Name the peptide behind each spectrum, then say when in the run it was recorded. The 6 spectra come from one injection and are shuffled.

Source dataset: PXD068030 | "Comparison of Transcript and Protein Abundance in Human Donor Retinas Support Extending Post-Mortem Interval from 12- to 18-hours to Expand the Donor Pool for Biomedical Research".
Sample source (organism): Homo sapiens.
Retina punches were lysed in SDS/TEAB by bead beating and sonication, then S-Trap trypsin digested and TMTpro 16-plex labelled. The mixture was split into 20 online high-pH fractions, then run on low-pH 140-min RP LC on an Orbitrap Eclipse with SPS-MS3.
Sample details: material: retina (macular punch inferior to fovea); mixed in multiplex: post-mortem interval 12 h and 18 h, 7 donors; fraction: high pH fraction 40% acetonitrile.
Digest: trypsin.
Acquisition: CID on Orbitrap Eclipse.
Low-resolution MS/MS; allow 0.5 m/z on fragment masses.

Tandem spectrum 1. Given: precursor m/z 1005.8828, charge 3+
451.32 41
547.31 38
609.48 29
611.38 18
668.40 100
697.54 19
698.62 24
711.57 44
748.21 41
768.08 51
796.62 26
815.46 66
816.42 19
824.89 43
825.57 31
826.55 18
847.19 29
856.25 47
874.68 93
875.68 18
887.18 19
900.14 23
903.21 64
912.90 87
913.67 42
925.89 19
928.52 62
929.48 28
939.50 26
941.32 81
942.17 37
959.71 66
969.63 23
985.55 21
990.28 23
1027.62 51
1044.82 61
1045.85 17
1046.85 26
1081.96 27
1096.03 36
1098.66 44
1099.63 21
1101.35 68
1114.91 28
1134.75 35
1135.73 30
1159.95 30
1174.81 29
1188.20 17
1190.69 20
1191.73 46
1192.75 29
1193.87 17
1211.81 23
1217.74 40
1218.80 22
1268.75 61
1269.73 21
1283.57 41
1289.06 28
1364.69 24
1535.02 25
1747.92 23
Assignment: [+304.2071]-LEPGSVC[+57.0215]AVFGLGGVGLAVIM[+15.9949]GC[+57.0215]K[+304.2071]
P(correct): 99%
Peak labels:
y1 451.32
b2 547.31
b9++ 609.48
y2 611.38
y3 668.40
b12++ 768.08
b13++ 796.62
y4 815.46
y4 13C 816.42
b14++ 824.89
b15++ 874.68
y15++ 900.14
b16++ 903.21
y5 928.52
y5 13C 929.48
b17++ 959.71
y6 1027.62
b19++ 1044.82
y7 1098.66
y7 13C 1099.63
b20++ 1101.35
y19++ 1114.91
b21++ 1174.81
y8 1211.81
b9 1217.74
b9 13C 1218.80
y9 1268.75
y9 13C 1269.73
b23++ 1283.57
b10 1364.69
b12 1535.02
b15 1747.92
Retention time: 109.2 min

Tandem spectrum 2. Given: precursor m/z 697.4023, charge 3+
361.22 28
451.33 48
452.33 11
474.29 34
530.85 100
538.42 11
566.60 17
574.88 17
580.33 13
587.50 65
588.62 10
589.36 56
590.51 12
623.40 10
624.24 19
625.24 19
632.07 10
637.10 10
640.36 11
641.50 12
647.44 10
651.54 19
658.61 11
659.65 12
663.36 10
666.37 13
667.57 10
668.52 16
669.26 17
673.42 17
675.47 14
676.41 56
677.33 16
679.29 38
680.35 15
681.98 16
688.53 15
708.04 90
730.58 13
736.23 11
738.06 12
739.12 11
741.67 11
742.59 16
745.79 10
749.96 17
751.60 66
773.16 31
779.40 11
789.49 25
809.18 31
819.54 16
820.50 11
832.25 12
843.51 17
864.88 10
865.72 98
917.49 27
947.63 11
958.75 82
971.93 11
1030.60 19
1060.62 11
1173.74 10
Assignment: [+304.2071]-LSSVQQILQLSDLWR
P(correct): 99%
Peak labels:
y2 361.22
y3 474.29
b7++ 530.85
b8++ 587.50
y4 589.36
y4 13C 590.51
b9++ 651.54
b4-H2O 673.42
y5 676.41
y5 13C 677.33
b10++ 708.04
b11-H2O++ 742.59
y12++ 749.96
b11++ 751.60
y6 789.49
b12++ 809.18
b5 819.54
b13++ 865.72
y7 917.49
b6 947.63
b14++ 958.75
y8 1030.60
b7 1060.62
b8 1173.74
Retention time: 111.4 min

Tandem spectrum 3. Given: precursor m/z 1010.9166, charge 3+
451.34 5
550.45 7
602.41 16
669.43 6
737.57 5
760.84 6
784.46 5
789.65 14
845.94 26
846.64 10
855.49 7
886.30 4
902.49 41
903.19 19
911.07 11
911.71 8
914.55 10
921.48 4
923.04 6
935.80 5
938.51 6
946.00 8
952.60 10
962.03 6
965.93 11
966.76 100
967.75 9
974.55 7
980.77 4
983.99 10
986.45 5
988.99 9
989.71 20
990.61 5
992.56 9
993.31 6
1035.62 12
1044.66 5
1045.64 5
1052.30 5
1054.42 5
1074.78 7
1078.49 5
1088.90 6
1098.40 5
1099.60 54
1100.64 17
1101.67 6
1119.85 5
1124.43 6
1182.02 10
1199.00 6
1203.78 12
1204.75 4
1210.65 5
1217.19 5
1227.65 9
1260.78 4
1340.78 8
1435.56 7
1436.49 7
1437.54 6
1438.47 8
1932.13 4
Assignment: [+304.2071]-K[+304.2071]GPNVVGPYGLLQPFADAM[+15.9949]K[+304.2071]
P(correct): 99%
Peak labels:
y1 451.34
y7++ 550.45
b6++ 602.41
y3 669.43
b1 737.57
y4 784.46
b10++ 789.65
b11++ 845.94
y5 855.49
y13++ 886.30
b12++ 902.49
y14++ 914.55
b13++ 966.76
b15++ 1088.90
y7 1099.60
y7 13C 1100.64
b16++ 1124.43
b17++ 1182.02
b6 1203.78
b6 13C 1204.75
y8-NH3 1210.65
b18++ 1217.19
y8 1227.65
b7 1260.78
y9 1340.78
b13 1932.13
Retention time: 79.8 min

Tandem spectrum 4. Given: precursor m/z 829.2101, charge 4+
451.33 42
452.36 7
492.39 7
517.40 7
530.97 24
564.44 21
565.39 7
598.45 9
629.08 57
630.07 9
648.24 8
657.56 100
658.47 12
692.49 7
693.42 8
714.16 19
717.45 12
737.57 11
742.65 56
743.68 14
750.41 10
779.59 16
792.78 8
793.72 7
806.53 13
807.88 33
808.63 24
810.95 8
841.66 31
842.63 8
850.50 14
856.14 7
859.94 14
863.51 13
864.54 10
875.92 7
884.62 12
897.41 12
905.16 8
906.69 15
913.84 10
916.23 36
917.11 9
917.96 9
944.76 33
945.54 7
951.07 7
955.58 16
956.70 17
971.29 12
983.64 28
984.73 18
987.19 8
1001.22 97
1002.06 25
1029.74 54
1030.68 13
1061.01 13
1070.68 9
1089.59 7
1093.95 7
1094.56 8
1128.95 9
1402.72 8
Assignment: [+304.2071]-IVGYFVSGC[+57.0215]DPSIMGIGPVPAISGALK[+304.2071]
P(correct): 99%
Peak labels:
y1 451.33
y1 13C 452.36
b6++ 492.39
b2 517.40
y8++ 530.97
y2 564.44
y2 13C 565.39
y10++ 629.08
y11++ 657.56
y4 692.49
y12++ 714.16
b4 737.57
y13++ 742.65
y5 779.59
y14++ 807.88
b13-H2O++ 841.66
b13++ 850.50
b5 884.62
b14++ 916.23
b15++ 944.76
y17++ 956.70
b6 983.64
b6 13C 984.73
b16++ 1001.22
b17++ 1029.74
b7 1070.68
y19++ 1094.56
b10 1402.72
Retention time: 110.4 min

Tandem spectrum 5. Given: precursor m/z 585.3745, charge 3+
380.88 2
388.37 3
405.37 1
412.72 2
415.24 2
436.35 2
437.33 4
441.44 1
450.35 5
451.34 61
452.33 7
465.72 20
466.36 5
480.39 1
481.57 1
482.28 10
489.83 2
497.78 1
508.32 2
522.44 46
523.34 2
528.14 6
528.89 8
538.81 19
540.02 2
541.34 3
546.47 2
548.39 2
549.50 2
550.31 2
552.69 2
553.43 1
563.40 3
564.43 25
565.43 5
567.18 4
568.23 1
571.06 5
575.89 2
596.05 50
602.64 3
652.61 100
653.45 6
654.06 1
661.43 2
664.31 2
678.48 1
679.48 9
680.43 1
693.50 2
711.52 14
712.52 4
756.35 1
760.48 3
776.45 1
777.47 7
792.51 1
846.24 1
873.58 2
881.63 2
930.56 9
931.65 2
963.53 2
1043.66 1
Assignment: [+304.2071]-DGLAVLGIFLK[+304.2071]
P(correct): 95%
Not ruled out: [+304.2071]-DGIAVIGIFLK[+304.2071] (prob. 5%)
Peak labels, taking the likeliest candidate:
b6++ 437.33
y1 451.34
y1 13C 452.33
b7++ 465.72
b8++ 522.44
y7-NH3++ or y7-H2O++ 538.81
y2-H2O 546.47
y2 564.43
y2 13C 565.43
b9++ 596.05
b10++ 652.61
b4 661.43
y3-H2O 693.50
y3 711.52
y3 13C 712.52
b5 760.48
b6 873.58
b7 930.56
b7 13C 931.65
Retention time: 98.6 min

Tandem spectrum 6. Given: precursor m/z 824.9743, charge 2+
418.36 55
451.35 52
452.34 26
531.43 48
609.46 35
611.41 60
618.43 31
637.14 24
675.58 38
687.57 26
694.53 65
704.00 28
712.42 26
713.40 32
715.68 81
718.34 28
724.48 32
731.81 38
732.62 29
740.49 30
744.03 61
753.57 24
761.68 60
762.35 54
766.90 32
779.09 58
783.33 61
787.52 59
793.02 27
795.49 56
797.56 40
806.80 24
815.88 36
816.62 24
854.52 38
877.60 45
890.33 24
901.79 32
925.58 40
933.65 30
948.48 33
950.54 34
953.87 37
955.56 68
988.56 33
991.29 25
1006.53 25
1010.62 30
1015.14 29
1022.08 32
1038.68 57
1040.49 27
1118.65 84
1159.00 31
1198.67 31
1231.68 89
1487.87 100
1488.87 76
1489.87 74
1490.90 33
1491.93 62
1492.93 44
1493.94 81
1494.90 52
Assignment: [+304.2071]-LLYC[+57.0215]ALC[+57.0215]K[+304.2071]
P(correct): 99%
Peak labels:
b1 418.36
y1 451.35
b2 531.43
y2 611.41
b3 694.53
y3 724.48
y4 795.49
precursor-H2O++ 815.88
b4 854.52
b5 925.58
y5 955.56
a6 1010.62
b6 1038.68
y6 1118.65
b7 1198.67
y7 1231.68
Retention time: 72.5 min